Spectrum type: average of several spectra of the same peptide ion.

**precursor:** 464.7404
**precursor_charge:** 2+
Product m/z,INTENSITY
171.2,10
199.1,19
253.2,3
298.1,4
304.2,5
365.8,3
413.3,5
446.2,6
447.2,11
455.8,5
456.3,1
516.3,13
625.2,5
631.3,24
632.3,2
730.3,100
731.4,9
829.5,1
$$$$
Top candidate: VVVDPDER (very high)
Mods: none; Chemical formula: C39H65N11O15; Stretches of unproven order: P5-D6, E7-R8
Fragment assignments: 730.3 -> y6 | 631.3 -> y5 | 199.1 -> b2 | 516.3 -> y4 | 171.2 -> a2 | 731.4 -> y6 isotope | 304.2 -> y2 | 413.3 -> b4 | 455.8 -> p-H2O²⁺ | 625.2 -> b6 | 298.1 -> b3 | 365.8 -> y6²⁺ | 632.3 -> y5 isotope | 829.5 -> y7

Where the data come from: In terms of species, the sample is from Schizosaccharomyces pombe. Fragmentation mode: CID. Expect fragment mass errors of up to 0.5 m/z.